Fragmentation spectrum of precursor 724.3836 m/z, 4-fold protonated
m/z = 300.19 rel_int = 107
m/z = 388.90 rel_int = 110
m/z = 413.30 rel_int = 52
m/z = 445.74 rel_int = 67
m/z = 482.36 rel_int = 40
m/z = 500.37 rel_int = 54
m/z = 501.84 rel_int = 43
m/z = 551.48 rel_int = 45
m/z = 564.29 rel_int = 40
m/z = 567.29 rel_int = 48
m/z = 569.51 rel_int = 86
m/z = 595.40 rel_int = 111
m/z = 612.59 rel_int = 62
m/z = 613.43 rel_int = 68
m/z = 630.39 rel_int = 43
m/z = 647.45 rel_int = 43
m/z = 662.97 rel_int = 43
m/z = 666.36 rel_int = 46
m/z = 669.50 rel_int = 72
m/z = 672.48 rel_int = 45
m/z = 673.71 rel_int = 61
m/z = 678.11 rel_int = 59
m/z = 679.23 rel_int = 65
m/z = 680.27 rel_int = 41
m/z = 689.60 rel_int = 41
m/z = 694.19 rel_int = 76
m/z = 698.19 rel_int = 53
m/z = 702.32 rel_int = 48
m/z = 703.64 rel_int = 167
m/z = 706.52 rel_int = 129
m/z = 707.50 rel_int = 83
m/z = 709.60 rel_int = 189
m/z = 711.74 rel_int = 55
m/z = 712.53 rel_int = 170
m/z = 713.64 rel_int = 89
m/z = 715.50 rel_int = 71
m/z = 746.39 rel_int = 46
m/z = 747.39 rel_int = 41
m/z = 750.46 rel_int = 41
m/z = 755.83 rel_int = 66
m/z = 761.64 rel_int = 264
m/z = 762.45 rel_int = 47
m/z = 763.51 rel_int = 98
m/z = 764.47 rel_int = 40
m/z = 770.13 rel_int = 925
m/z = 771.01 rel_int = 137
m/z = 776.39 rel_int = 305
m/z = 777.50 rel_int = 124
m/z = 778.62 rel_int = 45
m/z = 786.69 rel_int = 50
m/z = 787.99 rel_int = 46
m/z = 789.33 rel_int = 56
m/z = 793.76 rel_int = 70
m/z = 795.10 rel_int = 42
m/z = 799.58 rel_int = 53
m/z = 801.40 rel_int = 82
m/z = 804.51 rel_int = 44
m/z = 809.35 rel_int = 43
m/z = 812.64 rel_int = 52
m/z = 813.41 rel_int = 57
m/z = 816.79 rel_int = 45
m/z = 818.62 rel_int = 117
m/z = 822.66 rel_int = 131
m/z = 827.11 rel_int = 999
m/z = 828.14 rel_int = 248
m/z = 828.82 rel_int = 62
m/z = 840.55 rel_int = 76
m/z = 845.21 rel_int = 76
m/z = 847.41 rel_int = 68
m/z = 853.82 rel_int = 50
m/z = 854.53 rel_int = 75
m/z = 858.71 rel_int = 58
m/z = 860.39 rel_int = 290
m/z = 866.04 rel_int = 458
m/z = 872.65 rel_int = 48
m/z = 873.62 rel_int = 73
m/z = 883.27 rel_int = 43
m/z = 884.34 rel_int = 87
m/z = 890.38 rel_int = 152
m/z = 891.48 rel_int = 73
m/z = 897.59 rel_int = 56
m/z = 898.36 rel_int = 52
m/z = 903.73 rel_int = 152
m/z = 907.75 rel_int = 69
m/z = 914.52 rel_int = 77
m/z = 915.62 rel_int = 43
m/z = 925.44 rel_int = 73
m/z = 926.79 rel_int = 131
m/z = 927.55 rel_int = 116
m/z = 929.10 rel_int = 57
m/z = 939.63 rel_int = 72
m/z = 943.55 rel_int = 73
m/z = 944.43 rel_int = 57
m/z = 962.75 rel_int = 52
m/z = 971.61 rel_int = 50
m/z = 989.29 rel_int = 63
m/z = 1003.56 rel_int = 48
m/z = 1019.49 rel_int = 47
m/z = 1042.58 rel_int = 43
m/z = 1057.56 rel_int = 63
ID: DAILSIVGAMASLNPPVLLENPDNQFR (near certain, 99%)
Mods: none
Explained intensity: 35%
Bonds covered: 13 of 26
Measured neutral mass: 2893.505 Da
Residues the ladder does not order: D1-I3, I6-V7, G8-A9, S12-L13, P15-L19, P22-D23, N24-R27
Assigned peaks: {"300.19": "b3", "388.90": "y6++", "413.30": "b4", "500.37": "b5", "564.29": "y4", "595.40": "b6-H2O", "712.53": "b7", "713.64": "b7 13C", "770.13": "y13++", "776.39": "y6", "777.50": "y6 13C", "827.11": "y14++", "840.55": "b9", "890.38": "y7", "891.48": "y7 13C", "971.61": "b10", "1019.49": "y8", "1042.58": "b11"}

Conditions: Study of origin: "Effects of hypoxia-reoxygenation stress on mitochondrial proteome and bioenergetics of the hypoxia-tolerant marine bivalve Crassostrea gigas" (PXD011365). Source organism: Magallana gigas. Digestion of the proteins employed trypsin. Fragment masses are of low resolution, good to about 0.5 m/z.